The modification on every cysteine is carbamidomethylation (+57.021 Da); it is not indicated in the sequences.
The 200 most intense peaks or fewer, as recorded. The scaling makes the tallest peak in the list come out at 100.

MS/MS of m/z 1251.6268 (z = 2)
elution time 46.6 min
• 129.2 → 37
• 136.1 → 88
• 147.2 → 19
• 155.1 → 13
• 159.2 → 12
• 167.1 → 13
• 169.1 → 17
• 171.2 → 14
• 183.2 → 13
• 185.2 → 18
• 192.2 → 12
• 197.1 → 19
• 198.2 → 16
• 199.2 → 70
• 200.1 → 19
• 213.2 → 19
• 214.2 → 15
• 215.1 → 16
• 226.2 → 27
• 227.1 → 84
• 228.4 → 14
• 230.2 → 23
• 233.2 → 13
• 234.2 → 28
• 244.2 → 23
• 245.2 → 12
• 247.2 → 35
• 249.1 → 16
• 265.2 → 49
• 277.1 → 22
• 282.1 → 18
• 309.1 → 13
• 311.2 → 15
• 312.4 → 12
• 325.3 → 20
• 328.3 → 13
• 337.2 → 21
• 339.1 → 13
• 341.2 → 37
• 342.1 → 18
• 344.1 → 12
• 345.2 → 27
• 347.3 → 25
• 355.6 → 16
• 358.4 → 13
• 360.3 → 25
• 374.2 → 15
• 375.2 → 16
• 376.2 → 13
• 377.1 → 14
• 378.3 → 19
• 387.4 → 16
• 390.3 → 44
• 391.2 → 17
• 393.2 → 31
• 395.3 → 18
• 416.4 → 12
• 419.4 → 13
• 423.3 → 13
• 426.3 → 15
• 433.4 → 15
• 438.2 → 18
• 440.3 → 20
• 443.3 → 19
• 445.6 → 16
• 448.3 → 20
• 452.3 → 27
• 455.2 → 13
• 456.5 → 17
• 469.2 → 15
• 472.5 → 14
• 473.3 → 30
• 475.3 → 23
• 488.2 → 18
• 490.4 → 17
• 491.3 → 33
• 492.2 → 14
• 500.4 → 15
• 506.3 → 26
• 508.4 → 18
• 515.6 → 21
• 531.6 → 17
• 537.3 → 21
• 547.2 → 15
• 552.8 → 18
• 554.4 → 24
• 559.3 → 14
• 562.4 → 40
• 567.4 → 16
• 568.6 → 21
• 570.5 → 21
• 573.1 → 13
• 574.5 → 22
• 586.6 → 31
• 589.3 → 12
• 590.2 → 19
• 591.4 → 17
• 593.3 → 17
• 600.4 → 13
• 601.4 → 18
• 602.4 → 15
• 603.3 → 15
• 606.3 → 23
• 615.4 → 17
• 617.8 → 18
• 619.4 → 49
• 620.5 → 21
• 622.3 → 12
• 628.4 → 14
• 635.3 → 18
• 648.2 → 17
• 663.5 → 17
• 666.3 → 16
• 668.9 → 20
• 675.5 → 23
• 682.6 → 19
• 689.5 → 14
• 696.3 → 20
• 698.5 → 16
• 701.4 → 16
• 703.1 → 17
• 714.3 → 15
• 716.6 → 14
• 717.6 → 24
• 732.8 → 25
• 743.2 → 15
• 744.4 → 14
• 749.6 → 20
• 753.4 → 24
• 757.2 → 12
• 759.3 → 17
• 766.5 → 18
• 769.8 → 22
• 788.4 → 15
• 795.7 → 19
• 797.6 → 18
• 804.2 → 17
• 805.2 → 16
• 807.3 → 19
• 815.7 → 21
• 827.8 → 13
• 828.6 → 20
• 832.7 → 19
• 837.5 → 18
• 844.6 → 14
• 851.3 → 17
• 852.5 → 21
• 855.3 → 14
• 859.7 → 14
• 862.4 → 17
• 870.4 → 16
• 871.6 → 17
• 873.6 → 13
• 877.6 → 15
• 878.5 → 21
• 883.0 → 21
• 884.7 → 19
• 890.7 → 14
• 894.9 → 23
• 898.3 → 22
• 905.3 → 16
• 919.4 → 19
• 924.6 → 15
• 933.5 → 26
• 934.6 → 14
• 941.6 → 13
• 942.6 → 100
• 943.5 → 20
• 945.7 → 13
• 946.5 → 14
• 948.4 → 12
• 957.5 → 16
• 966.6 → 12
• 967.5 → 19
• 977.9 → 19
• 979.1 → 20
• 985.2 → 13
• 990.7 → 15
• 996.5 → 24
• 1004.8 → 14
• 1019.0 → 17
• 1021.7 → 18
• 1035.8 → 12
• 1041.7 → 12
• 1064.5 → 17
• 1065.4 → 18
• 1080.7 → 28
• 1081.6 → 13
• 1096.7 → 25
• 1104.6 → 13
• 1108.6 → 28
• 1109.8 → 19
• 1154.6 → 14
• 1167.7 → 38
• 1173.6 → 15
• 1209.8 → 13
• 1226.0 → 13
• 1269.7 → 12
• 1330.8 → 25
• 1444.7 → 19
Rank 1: LLYTQPQDVNYAYEELNTISK
Confidence: 99%
Competing matches: none close
Mods: none
Formula: C113H172N26O38
Monoisotopic mass: 2501.2326 Da
Precursor error: +2.6 ppm
Matched intensity: 24%
Cleavages seen: 15 of 20
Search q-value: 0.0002
Neutral mass: 2501.239 Da
Interpreted peaks: 129.2 y1-H2O, 136.1 Y immonium, 147.2 y1, 199.2 a2, 227.1 b2, 234.2 y2, 347.3 y3, 390.3 b3, 391.2 b3 isotope, 448.3 y4, 473.3 b4-H2O, 491.3 b4, 492.2 b4 isotope, 562.4 y5, 601.4 b5-H2O, 619.4 b5, 620.5 b5 isotope, 675.5 y6, 844.6 b7, 933.5 y8, 934.6 y8 isotope, 941.6 b8-H2O, 942.6 y16++, 1041.7 b9-NH3, 1096.7 y9, 1154.6 b10-H2O, 1167.7 y10, 1444.7 y12

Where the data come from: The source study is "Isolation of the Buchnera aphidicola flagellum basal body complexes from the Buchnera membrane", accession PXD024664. The material is from Buchnera aphidicola str. APS (Acyrthosiphon pisum). The sample: strain: APS (symbiont of Acyrthosiphon pisum); material: Buchnera cells isolated from pea aphids; host: Acyrthosiphon pisum line LSR1, 4th instar. Protein digestion was performed with trypsin. Analysis was carried out on Orbitrap Fusion. Fragment m/z values are accurate only to about 0.5.